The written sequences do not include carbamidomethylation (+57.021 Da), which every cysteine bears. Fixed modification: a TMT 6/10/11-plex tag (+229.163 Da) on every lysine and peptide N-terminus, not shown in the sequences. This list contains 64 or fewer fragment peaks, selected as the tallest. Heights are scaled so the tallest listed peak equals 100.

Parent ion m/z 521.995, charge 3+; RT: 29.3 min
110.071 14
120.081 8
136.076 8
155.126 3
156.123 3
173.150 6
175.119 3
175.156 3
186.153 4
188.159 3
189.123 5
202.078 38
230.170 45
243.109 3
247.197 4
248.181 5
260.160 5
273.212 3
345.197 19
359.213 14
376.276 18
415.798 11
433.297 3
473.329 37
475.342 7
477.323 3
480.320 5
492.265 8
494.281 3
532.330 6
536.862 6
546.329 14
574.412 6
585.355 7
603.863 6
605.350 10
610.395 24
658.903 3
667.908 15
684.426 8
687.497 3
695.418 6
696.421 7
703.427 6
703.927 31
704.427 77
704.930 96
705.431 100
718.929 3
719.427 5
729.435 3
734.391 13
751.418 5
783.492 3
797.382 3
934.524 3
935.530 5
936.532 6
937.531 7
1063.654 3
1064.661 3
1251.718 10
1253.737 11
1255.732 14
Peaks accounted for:
120.081,imm(F)
230.170,whole tag
345.197,b_1
376.276,y_1
415.798,y_3++
473.329,y_2
480.320,y_4++
492.265,b_2
536.862,y_5++
546.329,b_5++
605.350,b_3
610.395,y_6++
734.391,b_4
Shortlist:
1) DFLEKPK 0.99
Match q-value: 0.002 | Protein match: Magnesium-transporting ATPase, P-type 1 (mgtA, A0AAD0Z0D1) | Protein positions: 743-749 | Precursor neutral mass: 1562.963 Da

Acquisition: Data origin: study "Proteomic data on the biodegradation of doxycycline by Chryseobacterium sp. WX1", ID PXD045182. The sample derives from Chryseobacterium sp. P567. The sample: strain: WX1; material: cells; time: 24 h; medium: doxycycline degradation medium. enzyme=trypsin. Run on Orbitrap Exploris 480, fragmented with HCD.